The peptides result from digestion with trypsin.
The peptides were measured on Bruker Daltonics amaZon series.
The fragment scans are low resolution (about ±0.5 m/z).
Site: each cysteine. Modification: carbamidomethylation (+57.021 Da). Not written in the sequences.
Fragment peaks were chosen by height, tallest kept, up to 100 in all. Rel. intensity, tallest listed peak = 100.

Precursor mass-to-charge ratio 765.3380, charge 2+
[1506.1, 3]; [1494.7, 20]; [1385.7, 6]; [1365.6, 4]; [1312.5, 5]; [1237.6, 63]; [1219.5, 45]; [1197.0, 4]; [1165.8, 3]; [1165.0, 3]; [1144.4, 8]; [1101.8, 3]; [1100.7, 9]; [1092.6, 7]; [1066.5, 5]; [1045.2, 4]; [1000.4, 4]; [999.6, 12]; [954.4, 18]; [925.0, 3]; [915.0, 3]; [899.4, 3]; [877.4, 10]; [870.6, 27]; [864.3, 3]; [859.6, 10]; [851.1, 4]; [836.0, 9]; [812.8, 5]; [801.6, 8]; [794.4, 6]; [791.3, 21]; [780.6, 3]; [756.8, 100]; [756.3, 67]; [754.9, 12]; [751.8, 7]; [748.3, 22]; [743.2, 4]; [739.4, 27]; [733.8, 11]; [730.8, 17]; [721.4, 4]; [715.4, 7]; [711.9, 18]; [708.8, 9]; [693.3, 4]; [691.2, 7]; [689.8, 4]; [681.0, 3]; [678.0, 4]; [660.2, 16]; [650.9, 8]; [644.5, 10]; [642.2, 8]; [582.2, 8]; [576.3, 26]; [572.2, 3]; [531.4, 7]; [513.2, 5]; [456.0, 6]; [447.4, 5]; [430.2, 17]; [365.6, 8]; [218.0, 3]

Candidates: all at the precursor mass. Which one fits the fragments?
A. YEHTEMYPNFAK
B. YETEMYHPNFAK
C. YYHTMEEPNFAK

A

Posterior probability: 99%
Peak identities: 756.3: precursor-H2O++, 1237.6: y10+, 870.6: y7+, 739.4: y6+, 576.3: y5+, 791.3: b6+, 954.4: b7+, 430.2: b3+, 660.2: b5+, 999.6: y8+, 1100.7: y9+, 642.2: b5-H2O+, 531.4: b4+, 1312.5: b10+, 513.2: b4-H2O+, 1000.4: y8+ isotope, 1365.6: b11-H2O+, 721.4: y6-H2O+, 218.0: y2+, 1101.8: y9+ isotope